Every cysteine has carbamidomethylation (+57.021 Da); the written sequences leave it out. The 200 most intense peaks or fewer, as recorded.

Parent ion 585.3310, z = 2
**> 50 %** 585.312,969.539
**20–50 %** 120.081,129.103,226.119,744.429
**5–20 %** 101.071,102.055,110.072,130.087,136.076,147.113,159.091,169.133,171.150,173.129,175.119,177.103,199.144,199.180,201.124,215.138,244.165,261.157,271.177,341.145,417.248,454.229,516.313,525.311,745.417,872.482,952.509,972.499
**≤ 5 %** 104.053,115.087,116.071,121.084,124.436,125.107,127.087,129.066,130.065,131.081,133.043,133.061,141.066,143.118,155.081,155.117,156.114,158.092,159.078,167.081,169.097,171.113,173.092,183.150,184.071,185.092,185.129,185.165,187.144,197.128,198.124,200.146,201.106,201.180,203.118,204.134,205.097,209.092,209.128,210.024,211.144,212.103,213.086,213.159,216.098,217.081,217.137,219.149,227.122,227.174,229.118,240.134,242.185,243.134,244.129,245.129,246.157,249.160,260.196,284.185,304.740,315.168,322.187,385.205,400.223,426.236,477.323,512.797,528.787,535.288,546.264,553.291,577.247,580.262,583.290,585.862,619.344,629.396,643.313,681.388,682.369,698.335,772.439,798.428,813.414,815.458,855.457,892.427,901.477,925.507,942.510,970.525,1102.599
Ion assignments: imm(Q) (101.07); y1-H2O (129.10); y1-NH3 (130.09); y1 (147.11); a2 (173.13); b2 (201.12); y2-NH3 (244.13); y2 (261.16); int PQD (341.15); y4-NH3 (400.22); y4 (417.25); b4 (426.24); int PQDL (454.23); y5 (516.31); y10++ (528.79); y6 (629.40); y7 (744.43); y8-NH3 (855.46); y8 (872.48); y9-NH3 (952.51); y9 (969.54)
Proposed peptide: LSPQDLVGVNK
Conf.: near certain, 99%
Modifications: none
Molecular formula: C51H88N14O17
Explained intensity: 39%
Bond coverage: 9 of 10
Protein's organism: Trypanosoma brucei
Measured neutral mass: 1168.647 Da
Residues the ladder does not order: G8-V9

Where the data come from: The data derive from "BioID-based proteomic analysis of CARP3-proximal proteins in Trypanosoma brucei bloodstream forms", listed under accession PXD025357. The biological source of the sample is Trypanosoma brucei. Experimental condition: material: cells; time: bloodstream form. For digestion, trypsin was used. Data were collected on Q Exactive. The peak lists were processed by MaxQuant, which moves fragments of known charge to their 1+ m/z.